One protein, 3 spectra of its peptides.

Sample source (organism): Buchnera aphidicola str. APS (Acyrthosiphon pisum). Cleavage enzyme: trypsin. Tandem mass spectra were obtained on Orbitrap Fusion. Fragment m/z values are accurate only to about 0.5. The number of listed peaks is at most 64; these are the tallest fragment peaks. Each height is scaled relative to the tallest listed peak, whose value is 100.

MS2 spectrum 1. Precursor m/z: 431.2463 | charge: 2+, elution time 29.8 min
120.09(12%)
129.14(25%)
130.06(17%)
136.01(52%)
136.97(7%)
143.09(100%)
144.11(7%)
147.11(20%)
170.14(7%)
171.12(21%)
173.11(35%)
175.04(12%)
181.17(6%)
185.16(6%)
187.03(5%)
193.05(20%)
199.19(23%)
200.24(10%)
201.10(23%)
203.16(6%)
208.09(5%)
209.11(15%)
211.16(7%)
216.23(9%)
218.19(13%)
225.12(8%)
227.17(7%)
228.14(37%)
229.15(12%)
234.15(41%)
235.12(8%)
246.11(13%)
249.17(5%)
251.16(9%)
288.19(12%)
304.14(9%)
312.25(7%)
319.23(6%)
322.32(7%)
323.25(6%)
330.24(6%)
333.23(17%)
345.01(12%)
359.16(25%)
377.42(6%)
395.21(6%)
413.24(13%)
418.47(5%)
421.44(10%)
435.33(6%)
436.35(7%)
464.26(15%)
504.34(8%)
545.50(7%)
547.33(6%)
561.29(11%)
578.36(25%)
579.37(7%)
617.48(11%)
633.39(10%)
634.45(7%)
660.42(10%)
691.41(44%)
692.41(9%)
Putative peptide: GLLNMVSK - confident, 99%
Fragment ions: 143.09 is a2 | 691.41 is y6 | 234.15 is y2 | 129.14 is y1-H2O | 578.36 is y5 | 171.12 is b2 | 147.11 is y1 | 333.23 is y3 | 464.26 is y4 | 561.29 is y5-NH3 | 692.41 is y6 13C | 579.37 is y5 13C

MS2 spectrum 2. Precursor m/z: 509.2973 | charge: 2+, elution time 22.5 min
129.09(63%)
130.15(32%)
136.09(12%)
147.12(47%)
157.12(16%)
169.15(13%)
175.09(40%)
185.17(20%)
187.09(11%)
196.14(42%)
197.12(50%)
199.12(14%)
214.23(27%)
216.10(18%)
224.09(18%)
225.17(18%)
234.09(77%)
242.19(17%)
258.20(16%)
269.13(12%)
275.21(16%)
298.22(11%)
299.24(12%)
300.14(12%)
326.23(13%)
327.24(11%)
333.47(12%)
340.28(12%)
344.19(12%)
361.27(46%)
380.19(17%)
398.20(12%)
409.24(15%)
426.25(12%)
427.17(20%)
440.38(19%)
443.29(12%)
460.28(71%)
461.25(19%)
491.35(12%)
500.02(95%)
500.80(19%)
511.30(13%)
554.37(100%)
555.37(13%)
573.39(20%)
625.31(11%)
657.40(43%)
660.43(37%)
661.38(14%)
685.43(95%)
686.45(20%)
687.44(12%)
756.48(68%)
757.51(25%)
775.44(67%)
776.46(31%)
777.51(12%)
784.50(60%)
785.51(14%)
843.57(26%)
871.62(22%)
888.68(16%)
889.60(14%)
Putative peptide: RGLLNMVSK - confident, 99%
Fragment ions: 554.37 is b5 | 685.43 is b6 | 500.02 is prec-H2O++ | 234.09 is y2 | 129.09 is a1 or y1-H2O | 784.50 is b7 | 197.12 is b2-NH3 | 147.12 is y1 | 196.14 is b2-H2O | 214.23 is b2 | 843.57 is a8 or y8-H2O | 871.62 is b8 | 686.45 is b6 13C | 440.38 is b4 | 785.51 is b7 13C | 555.37 is b5 13C | 299.24 is a3 | 327.24 is b3

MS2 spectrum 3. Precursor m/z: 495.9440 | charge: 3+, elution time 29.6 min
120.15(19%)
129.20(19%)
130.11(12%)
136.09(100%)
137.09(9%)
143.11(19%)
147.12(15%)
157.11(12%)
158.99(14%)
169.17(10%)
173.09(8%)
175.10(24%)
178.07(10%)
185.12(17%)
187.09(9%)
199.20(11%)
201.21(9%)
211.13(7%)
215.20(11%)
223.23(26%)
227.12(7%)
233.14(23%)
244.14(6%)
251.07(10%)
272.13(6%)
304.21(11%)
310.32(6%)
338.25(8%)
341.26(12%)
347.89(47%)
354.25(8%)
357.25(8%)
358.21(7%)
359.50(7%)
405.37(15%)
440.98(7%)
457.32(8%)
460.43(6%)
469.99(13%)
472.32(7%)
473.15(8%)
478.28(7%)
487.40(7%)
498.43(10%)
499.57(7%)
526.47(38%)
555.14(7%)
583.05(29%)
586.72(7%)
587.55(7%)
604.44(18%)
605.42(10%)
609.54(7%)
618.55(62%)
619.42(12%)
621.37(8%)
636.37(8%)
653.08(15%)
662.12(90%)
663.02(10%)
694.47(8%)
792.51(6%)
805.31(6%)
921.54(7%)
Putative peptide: YSALIEDLHLRR - confident, 99%
Fragment ions: 136.09 is immonium Y | 662.12 is y11++ | 618.55 is y10++ | 347.89 is y5++ | 526.47 is y8++ | 583.05 is y9++ | 175.10 is y1 | 233.14 is b2-H2O | 405.37 is y6++ | 469.99 is y7++ | 157.11 is y1-H2O | 304.21 is b3-H2O | 251.07 is b2 | 694.47 is y5 | 609.54 is y10-H2O++

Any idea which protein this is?
Small ribosomal subunit protein uS15 (rpsO, P57455).

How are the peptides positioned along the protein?
RGLLNMVSK (54-62), GLLNMVSK (55-62), YSALIEDLHLRR (78-89).

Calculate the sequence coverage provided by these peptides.
21 of 89 residues covered (24%).